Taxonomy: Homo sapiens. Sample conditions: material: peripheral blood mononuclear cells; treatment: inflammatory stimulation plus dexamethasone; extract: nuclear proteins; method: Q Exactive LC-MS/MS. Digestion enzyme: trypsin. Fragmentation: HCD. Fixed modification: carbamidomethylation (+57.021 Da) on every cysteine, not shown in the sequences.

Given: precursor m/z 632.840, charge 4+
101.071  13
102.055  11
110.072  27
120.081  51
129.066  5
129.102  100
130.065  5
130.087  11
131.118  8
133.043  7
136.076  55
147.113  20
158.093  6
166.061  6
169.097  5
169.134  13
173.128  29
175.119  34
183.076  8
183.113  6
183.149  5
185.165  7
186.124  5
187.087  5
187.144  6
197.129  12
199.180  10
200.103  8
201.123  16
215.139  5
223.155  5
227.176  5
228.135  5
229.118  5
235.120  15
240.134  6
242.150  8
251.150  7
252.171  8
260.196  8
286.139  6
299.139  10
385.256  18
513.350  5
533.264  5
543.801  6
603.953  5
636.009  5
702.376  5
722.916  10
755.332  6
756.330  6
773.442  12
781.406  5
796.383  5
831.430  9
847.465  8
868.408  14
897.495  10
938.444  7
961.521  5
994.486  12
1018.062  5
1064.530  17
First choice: GSNPHLQTFTFTRVELGEKPLR with an M+1 precursor (favoured, 75%); or GSN[+0.9840]PHLQTFTFTRVELGEKPLR (outside chance, 15%)
Species: Homo sapiens
Precursor neutral mass: 2527.331 Da (M+1 peak)
Peaks accounted for, taking the likeliest candidate: 175.119 (y1), 385.256 (y3), 513.350 (y4), 722.916 (y12 2+), 773.442 (y13 2+), 897.495 (y15 2+), 961.521 (y16 2+), 1018.062 (y17 2+), 158.093 (y1-NH3), 533.264 (b10-H2O 2+), 101.071 (Q immonium), 102.055 (E immonium), 110.072 (H immonium), 120.081 (F immonium)